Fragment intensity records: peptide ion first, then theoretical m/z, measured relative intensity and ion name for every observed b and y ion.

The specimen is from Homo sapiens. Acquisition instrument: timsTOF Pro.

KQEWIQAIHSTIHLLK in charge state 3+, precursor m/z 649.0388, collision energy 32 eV
<peaks>
373.28;791 <y3>
407.22;219 <b6++>
474.78;708 <y8++>
510.34;364 <y4>
531.33;416 <y9++>
566.85;999 <y10++>
567.81;926 <b9++>
572.28;364 <b4>
630.87;593 <y11++>
685.37;198 <b5>
687.42;510 <y12++>
718.39;801 <b12++>
724.47;270 <y6>
780.46;697 <y13++>
786.92;229 <b13++>
811.50;219 <y7>
813.43;468 <b6>
843.46;406 <b14++>
844.98;208 <y14++>
884.46;395 <b7>
900.00;364 <b15++>
909.01;270 <y15++>
948.56;614 <y8>
997.55;323 <b8>
1061.65;260 <y9>
1132.68;437 <y10>
1260.74;125 <y11>
1373.83;219 <y12>
1435.77;375 <b12>
</peaks>

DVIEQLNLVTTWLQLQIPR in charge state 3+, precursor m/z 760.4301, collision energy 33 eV
<peaks>
272.17;999 <y2>
328.19;290 <b3>
385.26;738 <y3>
434.27;812 <y7++>
457.23;448 <b4>
513.31;448 <y4>
577.84;327 <y9++>
585.29;765 <b5>
626.40;411 <y5>
698.37;355 <b6>
734.44;476 <y12++>
754.46;794 <y6>
812.41;196 <b7>
867.54;355 <y7>
925.50;308 <b8>
1024.57;607 <b9>
1053.62;383 <y8>
1125.61;215 <b10>
1154.67;458 <y9>
1226.66;392 <b11>
1255.72;355 <y10>
1354.78;103 <y11>
1525.83;336 <b13>
</peaks>

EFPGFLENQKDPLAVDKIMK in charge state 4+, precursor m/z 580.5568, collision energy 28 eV
<peaks>
277.12;293 <b2>
278.15;813 <y2>
391.24;999 <y3>
507.80;599 <y9++>
519.33;946 <y4>
565.32;613 <y10++>
634.36;573 <y5>
733.43;146 <y6>
758.38;706 <b13++>
804.46;320 <y7>
917.55;253 <y8>
945.01;693 <y16++>
1014.60;586 <y9>
1129.63;573 <y10>
1257.72;519 <y11>
</peaks>

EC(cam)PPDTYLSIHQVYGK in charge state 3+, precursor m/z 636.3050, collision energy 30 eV
<peaks>
204.13;260 <y2>
290.08;547 <b2>
366.20;465 <y6++>
367.20;465 <y3>
654.85;725 <y11++>
712.36;397 <y12++>
731.38;684 <y6>
760.89;807 <y13++>
809.42;999 <y14++>
863.32;958 <b7>
931.50;493 <y8>
1044.58;137 <y9>
1207.65;424 <y10>
1520.77;958 <y13>
</peaks>

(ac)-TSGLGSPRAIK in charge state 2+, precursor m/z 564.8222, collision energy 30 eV
<peaks>
401.20;816 <b4>
458.22;166 <b5>
584.39;450 <y5>
671.42;999 <y6>
728.44;300 <y7>
898.55;733 <y9>
</peaks>

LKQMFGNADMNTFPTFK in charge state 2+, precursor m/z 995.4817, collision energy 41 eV
<peaks>
294.18;870 <y2>
492.28;999 <y4>
501.29;703 <b4>
639.35;962 <y5>
648.35;426 <b5>
890.46;166 <b8>
985.48;462 <y8>
1005.48;796 <b9>
1171.55;906 <y10>
1285.59;204 <y11>
1342.61;592 <y12>
1620.72;833 <y14>
</peaks>

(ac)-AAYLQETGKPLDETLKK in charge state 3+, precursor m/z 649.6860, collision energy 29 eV
<peaks>
388.29;599 <y3>
472.28;517 <y8++>
489.34;234 <y4>
564.83;282 <y10++>
615.36;400 <y11++>
618.38;324 <y5>
679.88;220 <y12++>
733.41;310 <y6>
743.91;999 <y13++>
800.45;324 <y14++>
846.49;131 <y7>
881.98;661 <y15++>
917.50;289 <y16++>
943.55;379 <y8>
</peaks>

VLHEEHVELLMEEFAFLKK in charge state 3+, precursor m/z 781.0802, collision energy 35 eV
<peaks>
275.21;257 <y2>
350.22;493 <b3>
373.19;88 <b6++>
388.29;351 <y3>
422.72;196 <b7++>
479.26;250 <b4>
487.24;999 <b8++>
506.28;317 <y8++>
535.36;250 <y4>
543.78;614 <b9++>
571.80;391 <y9++>
600.32;878 <b10++>
606.40;88 <y5>
608.30;466 <b5>
628.34;61 <y10++>
665.84;364 <b11++>
684.88;419 <y11++>
730.37;223 <b12++>
745.36;142 <b6>
749.40;419 <y12++>
753.47;338 <y6>
794.89;297 <b13++>
798.94;216 <y13++>
844.43;149 <b7>
867.47;236 <y14++>
868.42;344 <b14++>
882.51;324 <y7>
931.99;209 <y15++>
973.47;243 <b8>
977.47;405 <b16++>
996.51;540 <y16++>
1011.55;142 <y8>
1065.04;817 <y17++>
1086.56;317 <b9>
1121.58;61 <y18++>
1142.59;203 <y9>
1199.64;310 <b10>
1255.68;209 <y10>
1368.76;317 <y11>
1497.80;446 <y12>
</peaks>

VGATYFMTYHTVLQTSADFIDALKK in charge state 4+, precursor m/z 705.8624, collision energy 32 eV
<peaks>
329.18;472 <b4>
417.76;375 <y7++>
475.27;569 <y8++>
492.25;680 <b5>
510.79;444 <y9++>
554.31;444 <y10++>
574.36;680 <y5>
604.83;736 <y11++>
668.86;721 <y12++>
687.44;999 <y6>
725.40;611 <y13++>
742.87;597 <b13++>
825.46;930 <y15++>
834.51;291 <y7>
949.54;569 <y8>
1091.56;874 <y19++>
1107.60;375 <y10>
1165.10;264 <y20++>
1208.65;291 <y11>
1246.63;208 <y21++>
1272.57;333 <b11>
1297.15;652 <y22++>
1332.67;402 <y23++>
1336.71;402 <y12>
1649.91;166 <y15>
</peaks>